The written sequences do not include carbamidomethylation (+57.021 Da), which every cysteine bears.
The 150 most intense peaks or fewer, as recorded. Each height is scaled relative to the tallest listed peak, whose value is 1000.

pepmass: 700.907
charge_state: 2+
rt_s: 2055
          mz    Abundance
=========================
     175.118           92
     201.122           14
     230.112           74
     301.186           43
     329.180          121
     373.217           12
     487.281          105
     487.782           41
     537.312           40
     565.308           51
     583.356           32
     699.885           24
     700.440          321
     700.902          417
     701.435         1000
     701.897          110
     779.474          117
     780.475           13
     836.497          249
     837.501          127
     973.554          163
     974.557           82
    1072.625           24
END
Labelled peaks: 175.118 y(1); 230.112 b(3); 301.186 a(4); 329.180 b(4); 373.217 y(3); 487.281 y(9)++; 487.782 y(9)++ M+1; 537.312 a(6); 565.308 b(6); 583.356 y(5); 700.902 p++; 779.474 y(7); 780.475 y(7) M+1; 836.497 y(8); 837.501 y(8) M+1; 973.554 y(9); 974.557 y(9) M+1; 1072.625 y(10)
Candidates, best first:
1) TGAVVHGPVPLPTR (prob. 99%)
Elemental formula: C63H105N19O17; Cleavages seen: 8 of 13; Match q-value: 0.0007; Neutral mass: 1399.799 Da; Order not fixed by the main ion series: T1-A3, P8-V9, P10-L11, P12-T13

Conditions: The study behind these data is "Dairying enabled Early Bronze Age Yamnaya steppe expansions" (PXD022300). The sample: organism: Homo sapiens; material: dental calculus (ancient). Digestion protease: trypsin. Acquisition instrument: Q Exactive HF.